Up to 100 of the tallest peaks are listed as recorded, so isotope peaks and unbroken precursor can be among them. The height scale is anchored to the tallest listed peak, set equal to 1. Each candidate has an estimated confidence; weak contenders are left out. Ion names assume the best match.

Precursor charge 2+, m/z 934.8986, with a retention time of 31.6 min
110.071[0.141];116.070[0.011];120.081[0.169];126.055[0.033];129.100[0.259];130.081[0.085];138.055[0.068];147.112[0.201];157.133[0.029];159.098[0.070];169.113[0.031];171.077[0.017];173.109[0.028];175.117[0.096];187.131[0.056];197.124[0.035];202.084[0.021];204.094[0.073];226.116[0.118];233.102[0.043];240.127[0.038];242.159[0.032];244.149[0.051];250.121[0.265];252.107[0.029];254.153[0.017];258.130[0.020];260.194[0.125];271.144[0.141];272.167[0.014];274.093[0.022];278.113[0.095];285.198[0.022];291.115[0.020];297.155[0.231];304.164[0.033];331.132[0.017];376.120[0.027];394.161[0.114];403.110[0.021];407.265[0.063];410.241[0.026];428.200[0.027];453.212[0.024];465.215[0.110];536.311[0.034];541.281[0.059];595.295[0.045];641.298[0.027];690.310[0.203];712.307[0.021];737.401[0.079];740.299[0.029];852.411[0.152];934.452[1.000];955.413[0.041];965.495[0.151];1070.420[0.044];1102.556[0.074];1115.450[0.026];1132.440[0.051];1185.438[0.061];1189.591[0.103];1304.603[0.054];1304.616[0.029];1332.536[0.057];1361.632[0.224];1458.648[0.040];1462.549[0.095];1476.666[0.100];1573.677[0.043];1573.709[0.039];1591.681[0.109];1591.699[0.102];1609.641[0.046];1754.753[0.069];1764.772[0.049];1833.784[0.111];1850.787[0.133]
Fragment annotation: y1 (147.11); y2 (260.19); y3 (407.27); y4 (536.31); y7 (852.41); y8 (965.50); y9 (1102.56); y10 (1189.59); y10++ (595.30); y11 (1304.62); y12 (1361.63); y13 (1476.67); y14 (1591.68); y15 (1754.75); b2 (278.11); b13 (1462.55); y13-H2O (1458.65); y14-H2O (1573.68); b3-NH3 (376.12); a2 (250.12); int SN (202.08); int DN[Deamidated]GD (403.11); int DSHL (453.21); imm(H) (110.07); imm(F) (120.08)
Candidate peptides:
#1 NYDN[Deamidated]GDSHLDSNEFLK [0.99]
Molecular formula: C79H113N21O32; Monoisotopic mass: 1867.7861 Da; Share of listed intensity explained: 36%

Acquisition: Sample from Acipenser baerii. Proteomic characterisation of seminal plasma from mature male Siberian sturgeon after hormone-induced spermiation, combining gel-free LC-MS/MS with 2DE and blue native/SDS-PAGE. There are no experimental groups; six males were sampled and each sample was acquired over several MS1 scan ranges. Recorded for this sample: material: seminal plasma; treatment: LH-RH injection. The proteins were cleaved with trypsin. Measured on Orbitrap Exploris 480.